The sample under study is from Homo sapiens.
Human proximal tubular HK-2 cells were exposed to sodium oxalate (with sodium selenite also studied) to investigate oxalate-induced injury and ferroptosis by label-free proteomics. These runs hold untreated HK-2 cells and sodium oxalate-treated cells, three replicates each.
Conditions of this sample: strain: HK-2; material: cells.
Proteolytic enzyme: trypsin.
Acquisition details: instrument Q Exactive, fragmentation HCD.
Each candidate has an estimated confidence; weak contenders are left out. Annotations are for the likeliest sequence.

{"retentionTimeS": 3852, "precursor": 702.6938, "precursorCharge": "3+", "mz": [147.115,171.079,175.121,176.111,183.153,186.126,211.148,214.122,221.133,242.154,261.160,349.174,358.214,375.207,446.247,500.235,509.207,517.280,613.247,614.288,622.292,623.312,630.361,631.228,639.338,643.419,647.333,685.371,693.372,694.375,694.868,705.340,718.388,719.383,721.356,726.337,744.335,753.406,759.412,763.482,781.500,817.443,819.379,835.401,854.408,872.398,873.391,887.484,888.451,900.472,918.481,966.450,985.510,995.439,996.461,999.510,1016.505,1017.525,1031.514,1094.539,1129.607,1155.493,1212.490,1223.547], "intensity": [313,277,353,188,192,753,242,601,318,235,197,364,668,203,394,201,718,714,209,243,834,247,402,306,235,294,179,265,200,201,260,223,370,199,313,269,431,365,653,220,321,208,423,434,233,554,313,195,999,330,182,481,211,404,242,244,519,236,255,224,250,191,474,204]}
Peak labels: y1 147.115, y3 349.174, y4 509.207, y5 622.292, y6 721.356, b7-H2O 763.482, y7 835.401, y8 995.439, y10 1212.490
Rank 1: KLPIVETLGC[Carbamidomethyl]C[Carbamidomethyl]NVIC[Carbamidomethyl]SDK
Match probability: 90%
Elemental formula: C88H152N24O29S3 | Intensity explained: 19% | Cleavages seen: 8 of 17 | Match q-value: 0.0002 | Protein match: Calcium-transporting ATPase type 2C member 1 (ATP2C1, P98194) | Residues whose order the peaks leave open: K1-L8, G9-C10, S16-D17